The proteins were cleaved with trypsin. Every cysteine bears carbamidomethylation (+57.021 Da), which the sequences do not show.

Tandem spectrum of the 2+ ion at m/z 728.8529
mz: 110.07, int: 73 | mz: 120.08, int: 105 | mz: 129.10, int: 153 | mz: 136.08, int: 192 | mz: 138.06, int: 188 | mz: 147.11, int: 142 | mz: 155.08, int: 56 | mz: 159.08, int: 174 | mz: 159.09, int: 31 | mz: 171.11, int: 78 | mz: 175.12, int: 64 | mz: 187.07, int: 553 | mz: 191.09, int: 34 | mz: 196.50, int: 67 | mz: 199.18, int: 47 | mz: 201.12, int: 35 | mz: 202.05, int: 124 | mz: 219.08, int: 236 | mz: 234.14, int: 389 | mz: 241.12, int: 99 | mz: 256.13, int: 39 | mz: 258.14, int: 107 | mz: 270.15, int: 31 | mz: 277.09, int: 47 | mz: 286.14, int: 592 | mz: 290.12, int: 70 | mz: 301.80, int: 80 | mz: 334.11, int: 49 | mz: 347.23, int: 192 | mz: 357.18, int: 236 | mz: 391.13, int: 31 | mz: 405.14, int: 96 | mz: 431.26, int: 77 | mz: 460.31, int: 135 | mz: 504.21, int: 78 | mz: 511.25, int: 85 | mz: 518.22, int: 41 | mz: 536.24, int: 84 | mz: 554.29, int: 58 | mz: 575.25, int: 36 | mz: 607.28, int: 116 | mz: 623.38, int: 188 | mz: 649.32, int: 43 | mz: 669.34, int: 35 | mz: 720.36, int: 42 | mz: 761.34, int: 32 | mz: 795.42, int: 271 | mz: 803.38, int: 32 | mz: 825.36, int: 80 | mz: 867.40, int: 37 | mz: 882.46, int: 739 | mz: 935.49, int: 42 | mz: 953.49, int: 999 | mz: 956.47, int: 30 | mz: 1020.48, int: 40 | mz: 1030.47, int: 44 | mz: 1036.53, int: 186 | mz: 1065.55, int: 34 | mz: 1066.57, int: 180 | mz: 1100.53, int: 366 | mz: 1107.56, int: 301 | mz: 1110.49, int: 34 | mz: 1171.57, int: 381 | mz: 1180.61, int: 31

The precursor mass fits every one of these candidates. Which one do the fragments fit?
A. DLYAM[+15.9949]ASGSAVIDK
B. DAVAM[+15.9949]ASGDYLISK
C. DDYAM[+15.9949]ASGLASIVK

Option B.

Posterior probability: 0.99
Fragment assignments:
953.49	y9
882.46	y8
286.14	b3
187.07	b2
234.14	y2
1171.57	y11
1100.53	y10
1107.56	y11-CH4SO
795.42	y7
219.08	AM[+15.9949] internal
357.18	b4
136.08	imm. Y
347.23	y3
623.38	y5
1036.53	y10-CH4SO
159.08	a2
129.10	y1-H2O
147.11	y1
460.31	y4
258.14	a3
511.25	b6-CH4SO
504.21	b5
171.11	AV internal
290.12	AM[+15.9949]A internal
935.49	y9-H2O
575.25	b6
201.12	IS internal
191.09	AM[+15.9949]-CO internal